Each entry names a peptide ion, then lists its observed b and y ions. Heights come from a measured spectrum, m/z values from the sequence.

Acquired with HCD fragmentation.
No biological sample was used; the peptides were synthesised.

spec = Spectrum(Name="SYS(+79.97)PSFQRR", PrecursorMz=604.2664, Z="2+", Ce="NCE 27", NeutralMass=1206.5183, peaks={
    395.720: (100, "y6(2+)"),
    479.219: (10, "y7(2+)"),
    175.119: (6, "y1"),
    790.432: (5, "y6"),
    251.103: (2, "b2"),
    459.279: (2, "y3"),
    331.220: (1, "y2"),
    606.347: (1, "y4"),
    1033.414: (1, "b8")
})

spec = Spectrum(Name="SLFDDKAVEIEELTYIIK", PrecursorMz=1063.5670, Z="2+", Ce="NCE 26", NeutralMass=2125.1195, peaks={
    777.378: (100, "b7"),
    1250.688: (93, "y10"),
    876.446: (89, "b8"),
    1420.793: (89, "y12"),
    1349.756: (83, "y11"),
    1121.645: (67, "y9"),
    963.509: (61, "y16(2+)"),
    260.197: (54, "y2"),
    1008.561: (53, "y8"),
    832.461: (46, "y14(2+)"),
    373.281: (45, "y3"),
    774.948: (45, "y13(2+)"),
    1005.489: (44, "b9"),
    578.246: (42, "b5"),
    201.123: (38, "b2"),
    706.341: (37, "b6"),
    877.430: (37, "b15(2+)"),
    1118.573: (36, "b10"),
    795.898: (33, "b14(2+)"),
    889.975: (32, "y15(2+)"),
    147.113: (29, "y1"),
    688.833: (27, "b12(2+)"),
    637.392: (25, "y5"),
    536.344: (23, "y4"),
    879.519: (23, "y7"),
    1247.615: (21, "b11"),
    463.219: (19, "b4"),
    1376.658: (16, "b12"),
    1489.742: (14, "b13"),
    750.476: (13, "y6"),
    933.972: (13, "b16(2+)"),
    1753.853: (12, "b15"),
    348.192: (11, "b3"),
    1778.942: (10, "y15"),
    1866.937: (10, "b16"),
    745.375: (9, "b13(2+)"),
    990.514: (8, "b17(2+)"),
    1548.888: (8, "y13"),
    1590.790: (8, "b14")
})

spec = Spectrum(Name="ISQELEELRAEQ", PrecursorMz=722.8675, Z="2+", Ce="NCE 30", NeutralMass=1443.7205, peaks={
    147.076: (100, "y1"),
    874.427: (77, "y7"),
    987.511: (52, "y8"),
    1116.553: (46, "y9"),
    745.384: (43, "y6"),
    458.225: (33, "b4"),
    503.257: (31, "y4"),
    616.341: (30, "y5"),
    1331.644: (17, "y11"),
    1098.579: (15, "b9"),
    201.123: (9, "b2"),
    276.119: (9, "y2"),
    1244.612: (9, "y10"),
    329.182: (6, "b3"),
    571.309: (6, "b5"),
    622.810: (5, "y10(2+)"),
    942.478: (5, "b8"),
    1169.616: (5, "b10"),
    347.156: (4, "y3"),
    700.351: (4, "b6"),
    829.394: (3, "b7"),
    666.326: (2, "y11(2+)")
})

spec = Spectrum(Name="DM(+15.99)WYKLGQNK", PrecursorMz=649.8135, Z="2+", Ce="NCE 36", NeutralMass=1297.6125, peaks={
    263.070: (100, "b2"),
    559.320: (56, "y5"),
    687.415: (53, "y6"),
    850.478: (51, "y7"),
    446.236: (47, "y4"),
    261.156: (34, "y2"),
    449.149: (26, "b3"),
    1036.557: (26, "y8"),
    147.113: (16, "y1"),
    518.782: (10, "y8(2+)"),
    389.214: (6, "y3"),
    592.300: (4, "y9(2+)"),
    612.212: (4, "b4"),
    853.391: (4, "b6"),
    425.743: (2, "y7(2+)"),
    910.413: (1, "b7")
})

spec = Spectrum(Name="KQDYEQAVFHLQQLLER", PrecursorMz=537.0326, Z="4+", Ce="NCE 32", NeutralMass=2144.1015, peaks={
    677.385: (100, "y11(2+)"),
    592.333: (83, "y9(2+)"),
    518.799: (79, "y8(2+)"),
    417.246: (73, "y3"),
    535.251: (66, "b4"),
    641.867: (64, "y10(2+)"),
    664.294: (59, "b5"),
    899.531: (59, "y7"),
    786.447: (48, "y6"),
    530.330: (33, "y4"),
    372.188: (29, "b3"),
    175.119: (28, "y1"),
    658.388: (28, "y5"),
    304.162: (26, "y2"),
    792.352: (25, "b6"),
    1036.590: (17, "y8"),
    863.389: (15, "b7"),
    741.415: (14, "y12(2+)"),
    332.650: (13, "b5(2+)"),
    744.367: (12, "b12(2+)"),
    396.680: (9, "b6(2+)"),
    808.397: (8, "b13(2+)"),
    1183.658: (8, "y9"),
    257.161: (7, "b2"),
    432.198: (5, "b7(2+)"),
    623.796: (5, "b10(2+)"),
    680.338: (5, "b11(2+)"),
    209.126: (3, "y3(2+)"),
    428.247: (2, "y10(3+)")
})

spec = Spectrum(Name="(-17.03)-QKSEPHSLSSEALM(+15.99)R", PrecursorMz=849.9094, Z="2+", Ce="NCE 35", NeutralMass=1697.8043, peaks={
    809.382: (100, "y7"),
    1009.498: (84, "y9"),
    690.321: (73, "b6"),
    622.309: (68, "y11(2+)"),
    456.209: (56, "b4"),
    175.119: (55, "y1"),
    1243.610: (48, "y11"),
    922.466: (46, "y8"),
    240.134: (43, "b2"),
    777.353: (41, "b7"),
    573.782: (35, "y10(2+)"),
    890.437: (31, "b8"),
    1146.557: (23, "y10"),
    722.350: (22, "y6"),
    1264.580: (22, "b12"),
    327.166: (21, "b3"),
    322.154: (19, "y2"),
    435.238: (16, "y3"),
    1193.543: (14, "b11"),
    506.276: (13, "y4"),
    977.469: (12, "b9"),
    1377.664: (11, "b13"),
    553.262: (10, "b5"),
    632.794: (10, "b12(2+)")
})

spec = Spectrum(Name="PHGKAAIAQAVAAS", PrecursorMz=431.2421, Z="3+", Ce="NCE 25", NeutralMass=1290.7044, peaks={
    473.267: (100, "b10(2+)"),
    106.050: (61, "y1"),
    522.801: (55, "b11(2+)"),
    558.320: (38, "b12(2+)"),
    177.087: (29, "y2"),
    437.748: (14, "b9(2+)"),
    235.119: (9, "b2"),
    746.431: (7, "b8"),
    562.310: (6, "b6"),
    593.838: (6, "b13(2+)"),
    675.394: (5, "b7"),
    945.526: (5, "b10"),
    248.124: (4, "y3"),
    373.719: (4, "b8(2+)"),
    500.793: (4, "y11(2+)"),
    338.200: (3, "b7(2+)"),
    491.272: (3, "b5"),
    420.235: (2, "b4"),
    874.489: (2, "b9")
})

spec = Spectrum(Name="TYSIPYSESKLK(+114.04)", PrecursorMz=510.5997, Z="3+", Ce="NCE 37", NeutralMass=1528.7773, peaks={
    805.441: (100, "y6"),
    265.118: (60, "b2"),
    589.367: (57, "y4"),
    261.156: (55, "y1"),
    374.240: (52, "y2"),
    968.505: (40, "y7"),
    352.150: (31, "b3"),
    718.409: (25, "y5"),
    1065.557: (23, "y8"),
    502.335: (20, "y3"),
    533.282: (20, "y8(2+)"),
    465.234: (7, "b4"),
    562.287: (7, "b5")
})